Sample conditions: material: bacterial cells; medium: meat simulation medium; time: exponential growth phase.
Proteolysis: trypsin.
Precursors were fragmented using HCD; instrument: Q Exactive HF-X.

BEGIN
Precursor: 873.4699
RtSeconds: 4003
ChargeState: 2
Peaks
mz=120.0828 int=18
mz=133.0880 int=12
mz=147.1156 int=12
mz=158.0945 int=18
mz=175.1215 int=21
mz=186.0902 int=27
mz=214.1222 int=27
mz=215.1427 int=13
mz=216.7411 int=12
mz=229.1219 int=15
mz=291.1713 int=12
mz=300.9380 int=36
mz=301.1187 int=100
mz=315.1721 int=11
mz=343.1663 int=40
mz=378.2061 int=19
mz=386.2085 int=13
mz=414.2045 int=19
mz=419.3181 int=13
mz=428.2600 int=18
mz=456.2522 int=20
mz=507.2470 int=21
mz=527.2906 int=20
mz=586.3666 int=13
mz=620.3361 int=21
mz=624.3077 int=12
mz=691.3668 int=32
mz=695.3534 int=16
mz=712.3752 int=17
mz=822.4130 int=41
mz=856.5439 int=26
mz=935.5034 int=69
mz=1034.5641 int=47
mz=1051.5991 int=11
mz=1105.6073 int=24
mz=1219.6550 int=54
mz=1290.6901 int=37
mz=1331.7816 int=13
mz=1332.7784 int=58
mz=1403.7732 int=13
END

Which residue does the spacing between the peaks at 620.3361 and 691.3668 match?
The match is alanine (A): gap 71.0307, residue mass 71.0371.

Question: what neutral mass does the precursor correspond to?
1744.925 Da, from (m/z − 1.00728) × 2.

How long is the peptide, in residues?
18 amino acid residues.

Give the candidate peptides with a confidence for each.
- GGVELANAVLMAIESGSK: almost certain

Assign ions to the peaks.
| m/z | ion |
|---|---|
| 147.1156 | y1 |
| 158.0945 | AN-CO internal |
| 186.0902 | AN internal |
| 214.1222 | b3 |
| 229.1219 | VE internal |
| 291.1713 | y3 |
| 315.1721 | a4 |
| 343.1663 | b4 |
| 378.2061 | y4 |
| 428.2600 | a5 |
| 456.2522 | b5 |
| 507.2470 | y5 |
| 527.2906 | b6 |
| 620.3361 | y6 |
| 624.3077 | b7-NH3 |
| 691.3668 | y7 |
| 695.3534 | b8-NH3 |
| 712.3752 | b8 |
| 822.4130 | y8 |
| 935.5034 | y9 |
| 1034.5641 | y10 |
| 1105.6073 | y11 |
| 1219.6550 | y12 |
| 1290.6901 | y13 |
| 1403.7732 | y14 |

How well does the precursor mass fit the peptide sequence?
The error is +12.8 ppm, given a calculated m/z of 873.4587.

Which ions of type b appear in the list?
b3, b4, b5, b6 and b8.

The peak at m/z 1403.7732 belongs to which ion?
Ion y14 is the peak at m/z 1403.7732: the last 14 residues (LANAVLMAIESGSK), charge 1+.